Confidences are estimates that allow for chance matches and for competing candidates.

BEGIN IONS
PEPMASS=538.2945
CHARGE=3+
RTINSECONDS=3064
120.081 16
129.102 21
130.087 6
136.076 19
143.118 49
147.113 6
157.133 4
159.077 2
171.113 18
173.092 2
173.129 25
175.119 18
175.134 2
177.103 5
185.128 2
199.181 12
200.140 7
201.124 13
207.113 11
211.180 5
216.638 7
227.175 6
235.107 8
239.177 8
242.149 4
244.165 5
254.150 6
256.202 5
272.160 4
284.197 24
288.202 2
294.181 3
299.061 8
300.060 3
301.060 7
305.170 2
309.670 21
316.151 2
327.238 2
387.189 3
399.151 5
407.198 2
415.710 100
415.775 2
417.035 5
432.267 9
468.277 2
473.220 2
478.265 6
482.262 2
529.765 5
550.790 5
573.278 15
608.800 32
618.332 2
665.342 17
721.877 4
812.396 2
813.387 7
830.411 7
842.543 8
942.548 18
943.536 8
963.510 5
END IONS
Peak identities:
  143.118 a2
  157.133 int. LA-CO
  159.077 int. AS
  171.113 b2
  173.129 int. SL-CO
  175.119 y1
  185.128 int. LA
  199.181 int. LL-CO
  201.124 int. SL
  216.638 y3++
  227.175 int. LL
  254.150 int. LAS-H2O
  256.202 a3
  272.160 int. LAS
  284.197 b3
  309.670 y5++
  316.151 int. SLD
  387.189 int. ASLD
  399.151 int. DPDA
  407.198 y7-NH3++
  415.710 y7++
  432.267 y3
  473.220 y8++
  529.765 y9++
  573.278 y10++
  608.800 y11++
  618.332 y5
  665.342 y12++
  721.877 y13++
  812.396 y7-H2O
  813.387 y7-NH3
  830.411 y7
Putative IDs:
* GLLLASLDPDADTRR | secure
Mods: none
Chemical formula: C68H117N21O24
Share of listed intensity explained: 67%
Bonds covered: 10 of 14
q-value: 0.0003
Measured neutral mass: 1611.862 Da
Residues the ladder does not order: G1-L2, P9-D10, A11-D12, T13-R14

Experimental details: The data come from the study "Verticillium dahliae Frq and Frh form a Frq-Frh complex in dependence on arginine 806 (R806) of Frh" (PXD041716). The specimen is from Verticillium dahliae JR2. Conditions of this sample: strain: JR2; material: mycelium; medium: simulated xylem medium (liquid); time: 2 days. Proteins were digested with trypsin. How were the spectra acquired? On Q Exactive HF, using HCD.